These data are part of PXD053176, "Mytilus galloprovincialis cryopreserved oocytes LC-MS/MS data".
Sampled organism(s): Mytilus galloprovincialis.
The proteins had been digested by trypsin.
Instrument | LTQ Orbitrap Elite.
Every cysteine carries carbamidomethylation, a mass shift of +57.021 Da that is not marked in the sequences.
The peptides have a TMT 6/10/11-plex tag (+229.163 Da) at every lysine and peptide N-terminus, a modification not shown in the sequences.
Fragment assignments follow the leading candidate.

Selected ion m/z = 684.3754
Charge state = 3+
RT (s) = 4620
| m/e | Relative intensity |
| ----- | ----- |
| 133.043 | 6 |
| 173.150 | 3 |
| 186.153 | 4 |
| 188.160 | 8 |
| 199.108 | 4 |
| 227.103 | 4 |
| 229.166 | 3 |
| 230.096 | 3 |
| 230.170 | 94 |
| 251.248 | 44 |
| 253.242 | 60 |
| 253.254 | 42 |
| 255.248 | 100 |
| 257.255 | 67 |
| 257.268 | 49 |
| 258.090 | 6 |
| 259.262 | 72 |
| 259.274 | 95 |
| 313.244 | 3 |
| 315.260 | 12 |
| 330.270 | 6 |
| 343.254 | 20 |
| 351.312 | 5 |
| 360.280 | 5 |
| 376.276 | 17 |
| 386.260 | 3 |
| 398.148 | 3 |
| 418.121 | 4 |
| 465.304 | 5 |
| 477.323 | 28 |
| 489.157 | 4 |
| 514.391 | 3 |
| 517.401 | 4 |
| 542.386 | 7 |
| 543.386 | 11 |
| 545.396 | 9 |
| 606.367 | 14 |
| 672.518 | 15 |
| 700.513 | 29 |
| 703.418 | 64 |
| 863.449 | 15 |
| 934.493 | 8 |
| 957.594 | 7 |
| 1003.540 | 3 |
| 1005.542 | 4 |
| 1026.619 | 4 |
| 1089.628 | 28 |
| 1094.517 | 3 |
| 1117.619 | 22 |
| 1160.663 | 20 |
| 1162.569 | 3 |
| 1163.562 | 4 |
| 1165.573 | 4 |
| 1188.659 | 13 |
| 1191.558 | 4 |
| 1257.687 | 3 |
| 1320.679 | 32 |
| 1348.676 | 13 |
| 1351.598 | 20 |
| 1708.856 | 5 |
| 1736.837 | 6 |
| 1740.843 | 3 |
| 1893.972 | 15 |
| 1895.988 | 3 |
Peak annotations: 133.043 (C(cam) immonium); 230.170 (cleaved tag); 315.260 (a1); 343.254 (b1); 376.276 (y1); 418.121 (int PCC); 477.323 (y2); 489.157 (int PCCA); 606.367 (y3); 672.518 (a2); 700.513 (b2); 703.418 (y4); 863.449 (y5); 934.493 (y6); 957.594 (b4); 1089.628 (a5); 1094.517 (y7); 1117.619 (b5); 1160.663 (a6); 1188.659 (b6); 1351.598 (y9); 1708.856 (y10)
Best match: LKPCCACPETK 0.99
Formula: C79[13C]12H154N19[15N]3O24S3 | Theoretical neutral mass: 2050.0982 Da | Cleavages seen: 9 of 10 | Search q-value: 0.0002 | From protein: Cytochrome c oxidase copper chaperone (MGAL_10B085303, A0A8B6DD10) | Location: 13-23 | Species: Mytilus galloprovincialis | Neutral mass: 2050.104 Da